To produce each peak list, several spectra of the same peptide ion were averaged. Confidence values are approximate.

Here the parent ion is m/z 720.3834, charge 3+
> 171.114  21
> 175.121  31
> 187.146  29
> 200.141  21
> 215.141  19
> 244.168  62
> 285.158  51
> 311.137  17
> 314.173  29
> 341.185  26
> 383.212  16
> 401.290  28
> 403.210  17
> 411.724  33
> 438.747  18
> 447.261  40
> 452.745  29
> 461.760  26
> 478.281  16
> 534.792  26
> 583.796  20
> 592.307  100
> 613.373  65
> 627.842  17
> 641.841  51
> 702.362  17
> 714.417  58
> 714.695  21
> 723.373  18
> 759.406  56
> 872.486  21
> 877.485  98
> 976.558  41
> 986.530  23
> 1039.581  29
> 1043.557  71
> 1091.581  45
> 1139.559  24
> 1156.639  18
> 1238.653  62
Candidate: RKTHNQGVFDVYTPDILR (secure, 99%)
Share of listed intensity explained: 56% | Protein: Formate acetyltransferase 1 (pflB, P09373) | Organism: Escherichia coli | Stretches of unproven order: R1-Q6, P14-D15
What each peak is: y_1 = 175.121, y_3 = 401.290, y_5 = 613.373, y_6 = 714.417, y_7 = 877.485, y_8 = 976.558, y_9 = 1091.581, y_10 = 1238.653, b_6^2 = 383.212, b_7^2 = 411.724, b_9^2 = 534.792, b_10^2 = 592.307, b_11^2 = 641.841, b_12^2 = 723.373, b_7-NH3^2 = 403.210, b_8-NH3^2 = 452.745, b_10-NH3^2 = 583.796, int(QGV) = 285.158

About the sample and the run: The sample under study is from Escherichia coli. Fragmentation by HCD.